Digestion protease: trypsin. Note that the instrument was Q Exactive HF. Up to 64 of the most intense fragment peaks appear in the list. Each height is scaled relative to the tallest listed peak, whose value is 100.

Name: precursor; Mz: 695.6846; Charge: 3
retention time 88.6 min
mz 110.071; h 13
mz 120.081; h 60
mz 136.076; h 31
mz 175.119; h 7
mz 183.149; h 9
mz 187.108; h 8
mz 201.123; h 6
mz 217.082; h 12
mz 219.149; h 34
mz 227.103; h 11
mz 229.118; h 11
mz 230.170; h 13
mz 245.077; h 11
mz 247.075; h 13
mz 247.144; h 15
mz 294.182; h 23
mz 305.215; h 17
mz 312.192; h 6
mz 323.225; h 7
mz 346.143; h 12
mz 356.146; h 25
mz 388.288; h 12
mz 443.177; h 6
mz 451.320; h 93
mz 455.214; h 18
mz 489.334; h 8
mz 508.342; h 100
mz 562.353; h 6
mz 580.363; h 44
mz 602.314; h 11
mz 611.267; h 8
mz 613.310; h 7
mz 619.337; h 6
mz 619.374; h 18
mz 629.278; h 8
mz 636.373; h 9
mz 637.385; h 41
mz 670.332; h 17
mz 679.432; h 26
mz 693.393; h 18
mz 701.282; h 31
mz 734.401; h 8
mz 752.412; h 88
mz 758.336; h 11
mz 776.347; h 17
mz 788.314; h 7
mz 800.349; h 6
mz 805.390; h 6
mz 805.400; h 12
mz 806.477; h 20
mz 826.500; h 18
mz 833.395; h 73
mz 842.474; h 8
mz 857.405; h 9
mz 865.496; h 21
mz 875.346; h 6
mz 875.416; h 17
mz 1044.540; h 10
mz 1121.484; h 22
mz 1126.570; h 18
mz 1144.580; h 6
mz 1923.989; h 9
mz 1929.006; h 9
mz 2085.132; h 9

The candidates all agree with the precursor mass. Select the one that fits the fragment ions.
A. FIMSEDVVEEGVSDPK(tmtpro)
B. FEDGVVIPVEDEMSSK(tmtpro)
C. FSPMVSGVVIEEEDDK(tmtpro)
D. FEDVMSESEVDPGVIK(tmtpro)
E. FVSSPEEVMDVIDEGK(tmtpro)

Selected: E, FVSSPEEVMDVIDEGK(tmtpro). In terms of matched b and y ions, the counts are 1 for A, 1 for B, 2 for C, 1 for D and 9 for E.

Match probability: 99%
Fragment matches:
451.320 y1+
508.342 y2+
637.385 y3+
752.412 y4+
865.496 y5+
247.144 b2+
776.347 b7+
875.416 b8+
1121.484 b10+
619.374 y3-H2O+
734.401 y4-H2O+
758.336 b7-H2O+
857.405 b8-H2O+
219.149 a2+
187.108 int VS
201.123 int EV-CO
217.082 int DE-CO
227.103 int PE
229.118 int EV
245.077 int DE
247.075 int MD
346.143 int VMD
356.146 int PEE
443.177 int SPEE
455.214 int PEEV
701.282 int PEEVMD
120.081 imm(F)
305.215 tag ion